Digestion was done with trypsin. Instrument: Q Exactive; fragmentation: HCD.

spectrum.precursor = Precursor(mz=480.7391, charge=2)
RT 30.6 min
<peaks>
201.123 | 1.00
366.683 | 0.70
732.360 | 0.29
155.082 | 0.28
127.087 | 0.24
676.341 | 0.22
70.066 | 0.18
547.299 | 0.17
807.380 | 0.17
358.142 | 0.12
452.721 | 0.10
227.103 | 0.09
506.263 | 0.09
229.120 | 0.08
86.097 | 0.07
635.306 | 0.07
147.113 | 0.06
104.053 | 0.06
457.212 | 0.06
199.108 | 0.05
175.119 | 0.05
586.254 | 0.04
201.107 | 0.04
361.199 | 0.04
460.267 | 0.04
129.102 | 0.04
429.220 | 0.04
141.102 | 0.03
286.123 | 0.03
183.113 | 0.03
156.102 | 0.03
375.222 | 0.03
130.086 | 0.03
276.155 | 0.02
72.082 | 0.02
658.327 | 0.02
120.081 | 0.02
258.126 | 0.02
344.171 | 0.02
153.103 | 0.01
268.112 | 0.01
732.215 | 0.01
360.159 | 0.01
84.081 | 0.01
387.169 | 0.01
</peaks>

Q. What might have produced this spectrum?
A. DIPEMVEK, near certain, 99%

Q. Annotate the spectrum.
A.
147.11,y1
276.16,y2
375.22,y3
506.26,y4
635.31,y5
732.36,y6
366.68,y6(2+)
229.12,b2
586.25,b5
129.10,y1-H2O
130.09,y1-NH3
201.12,a2
199.11,internal-PE-CO
227.10,internal-PE
358.14,internal-PEM
360.16,internal-EMV
457.21,internal-PEMV
70.07,immonium P
72.08,immonium V
84.08,immonium K-NH3
86.10,immonium L/I
104.05,immonium M
Likely co-fragmented peptide: GPMESVWR [z=2] - b2 155.08, y1 175.12, b3 286.12, y2 361.20, y3 460.27, y4 547.30, y5 676.34, y6 807.38